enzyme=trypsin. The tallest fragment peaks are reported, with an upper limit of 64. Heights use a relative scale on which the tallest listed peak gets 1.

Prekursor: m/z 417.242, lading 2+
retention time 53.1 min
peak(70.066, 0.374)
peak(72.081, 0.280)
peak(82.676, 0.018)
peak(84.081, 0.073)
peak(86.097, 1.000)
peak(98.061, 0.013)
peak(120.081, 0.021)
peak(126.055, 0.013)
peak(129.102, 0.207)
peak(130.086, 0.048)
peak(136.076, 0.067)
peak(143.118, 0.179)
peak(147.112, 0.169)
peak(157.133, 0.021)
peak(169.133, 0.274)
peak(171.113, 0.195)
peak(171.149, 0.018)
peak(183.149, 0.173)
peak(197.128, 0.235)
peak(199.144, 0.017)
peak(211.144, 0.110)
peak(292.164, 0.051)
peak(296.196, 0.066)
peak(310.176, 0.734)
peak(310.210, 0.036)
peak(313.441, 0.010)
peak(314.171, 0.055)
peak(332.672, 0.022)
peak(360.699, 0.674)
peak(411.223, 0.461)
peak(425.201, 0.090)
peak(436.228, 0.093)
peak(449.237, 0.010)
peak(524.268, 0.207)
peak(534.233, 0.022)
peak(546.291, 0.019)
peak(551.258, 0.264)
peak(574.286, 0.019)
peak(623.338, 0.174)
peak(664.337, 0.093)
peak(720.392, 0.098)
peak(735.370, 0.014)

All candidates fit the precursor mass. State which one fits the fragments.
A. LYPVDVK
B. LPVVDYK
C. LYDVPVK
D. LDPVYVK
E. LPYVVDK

B, that is, LPVVDYK. The b and y ion matches total 3 for A, 9 for B, 3 for C, 3 for D and 5 for E.

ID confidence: 0.99
Peaks accounted for:
147.11  y(1)
310.18  y(2)
425.20  y(3)
524.27  y(4)
623.34  y(5)
720.39  y(6)
360.70  y(6) 2+
211.14  b(2)
310.21  b(3)
129.10  y(1)-H2O
130.09  y(1)-NH3
292.16  y(2)-H2O
183.15  a(2)
169.13  internal-PV-CO
171.15  internal-VV-CO
197.13  internal-PV
199.14  internal-VV
296.20  internal-PVV
314.17  internal-VVD
411.22  internal-PVVD
574.29  internal-PVVDY
70.07  P immonium
72.08  V immonium
84.08  K-NH3 immonium
86.10  L/I immonium
136.08  Y immonium